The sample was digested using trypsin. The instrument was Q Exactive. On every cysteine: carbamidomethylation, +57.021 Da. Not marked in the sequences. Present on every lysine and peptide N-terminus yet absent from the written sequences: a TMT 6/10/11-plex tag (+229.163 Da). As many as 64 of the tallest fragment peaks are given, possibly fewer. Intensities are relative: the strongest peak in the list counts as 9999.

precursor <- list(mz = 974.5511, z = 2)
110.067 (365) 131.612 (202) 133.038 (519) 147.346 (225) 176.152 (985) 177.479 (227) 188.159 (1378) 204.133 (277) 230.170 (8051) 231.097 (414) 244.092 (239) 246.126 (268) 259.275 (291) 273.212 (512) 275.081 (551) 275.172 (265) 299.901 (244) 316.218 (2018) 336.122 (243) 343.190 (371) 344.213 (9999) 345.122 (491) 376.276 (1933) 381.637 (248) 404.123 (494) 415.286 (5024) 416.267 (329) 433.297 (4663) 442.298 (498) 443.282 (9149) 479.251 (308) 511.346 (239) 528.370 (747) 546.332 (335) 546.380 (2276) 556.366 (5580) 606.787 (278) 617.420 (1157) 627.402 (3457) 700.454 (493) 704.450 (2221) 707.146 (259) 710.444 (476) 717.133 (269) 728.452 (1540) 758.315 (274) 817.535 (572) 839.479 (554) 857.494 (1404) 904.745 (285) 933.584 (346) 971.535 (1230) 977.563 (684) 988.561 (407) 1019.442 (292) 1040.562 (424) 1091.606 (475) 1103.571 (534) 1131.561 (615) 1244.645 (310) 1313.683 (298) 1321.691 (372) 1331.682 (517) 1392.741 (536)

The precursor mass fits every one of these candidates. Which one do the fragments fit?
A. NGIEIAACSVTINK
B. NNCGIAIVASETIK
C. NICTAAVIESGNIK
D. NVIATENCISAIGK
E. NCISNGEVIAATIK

The answer is D, NVIATENCISAIGK.

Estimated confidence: 0.99
Ion assignments: 376.276 y1 +K; 433.297 y2 +G; 546.380 y3 +I; 617.420 y4 +A; 704.450 y5 +S; 817.535 y6 +I; 977.563 y7 +C; 1091.606 y8 +N; 1321.691 y10 +TE; 1392.741 y11 +A; 344.213 b1 +N; 443.282 b2 +V; 556.366 b3 +I; 627.402 b4 +A; 728.452 b5 +T; 857.494 b6 +E; 971.535 b7 +N; 1131.561 b8 +C; 1244.645 b9 +I; 1331.682 b10 +S; 416.267 y2-NH3; 710.444 b5-H2O; 839.479 b6-H2O; 1313.683 b10-H2O; 316.218 a1; 415.286 a2; 528.370 a3; 700.454 a5; 1103.571 a8; 231.097 TE internal; 244.092 EN internal; 275.081 NC internal; 404.123 ENC internal; 230.170 tag ion